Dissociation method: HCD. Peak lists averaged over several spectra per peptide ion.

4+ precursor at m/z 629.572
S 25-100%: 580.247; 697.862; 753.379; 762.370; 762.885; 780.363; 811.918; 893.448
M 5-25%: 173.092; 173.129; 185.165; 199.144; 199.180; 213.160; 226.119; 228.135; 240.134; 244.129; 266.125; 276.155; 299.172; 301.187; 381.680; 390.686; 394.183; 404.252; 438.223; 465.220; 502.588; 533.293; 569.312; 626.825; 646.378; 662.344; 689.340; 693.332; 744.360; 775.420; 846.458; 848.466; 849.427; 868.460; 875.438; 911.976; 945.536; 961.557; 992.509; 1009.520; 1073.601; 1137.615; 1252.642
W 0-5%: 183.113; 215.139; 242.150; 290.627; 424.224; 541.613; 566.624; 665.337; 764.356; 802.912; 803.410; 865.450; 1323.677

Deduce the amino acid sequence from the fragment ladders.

Converting the precursor at m/z 629.572 (4+) to neutral mass gives 2514.259 Da.

Take water plus a proton (19.018) as the start and read the y series from the C-terminus:
y2 276.155: +257.137 = a gap that fits E + K, or R + T (order open)
y3 404.252: +128.097 = K
y4 533.293: +129.041 = E
y5 646.378: +113.085 = L/I
y6 775.420: +129.042 = E
y7 846.458: +71.038 = A
y8 1009.520: +163.062 = Y
y9 1137.615: +128.095 = K
y10 1252.642: +115.027 = D
y11 1323.677: +71.035 = A
The last y ion falls 1191.59 short of MH+, which corresponds to unidentified residues

Take a proton (1.007) as the start and read the b series from the N-terminus:
b2 266.125: +265.118 = a gap that fits H + Q (order open)
b3 394.183: +128.058 = Q
b4 465.220: +71.037 = A
b5 580.247: +115.027 = D
b6 693.332: +113.085 = L/I
b7 780.363: +87.031 = S
b8 893.448: +113.085 = L/I
b9 992.509: +99.061 = V

Between the cleavages of b 992.509 and y 1323.677, by the precursor mass: 200.09 = a gap that fits A + E (order open)

That gives (265.118 Da)QADLSLV(200.09 Da)ADKYAELEK(257.137 Da); these steps do not settle the rest. L = Leu or Ile.

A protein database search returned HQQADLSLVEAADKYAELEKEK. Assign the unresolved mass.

Gap 265.118 -> HQ (265.117)
Gap 200.09 -> EA (200.080)
Gap 257.137 -> EK (257.138)
The whole peptide comes to 2514.260 Da, against 2514.259 measured.

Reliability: firm
Fragment matches:
185.165  internal-LV-CO
213.160  internal-LV
244.129  internal-DK
266.125  b2
276.155  y2
290.627  b5++
381.680  b7-H2O++
390.686  b7++
394.183  b3
404.252  y3
438.223  b8-H2O++
465.220  b4
533.293  y4
541.613  y14+++
569.312  y9++
580.247  b5
626.825  y10++
646.378  y5
662.344  y11++
665.337  a6
693.332  b6
697.862  y12++
753.379  y13-H2O++
775.420  y6
780.363  b7
802.912  y14-H2O++
803.410  y14-NH3++
811.918  y14++
846.458  y7
865.450  a8
868.460  y15++
875.438  b8-H2O
893.448  b8
911.976  y16++
992.509  b9
1009.520  y8
1137.615  y9
1252.642  y10
1323.677  y11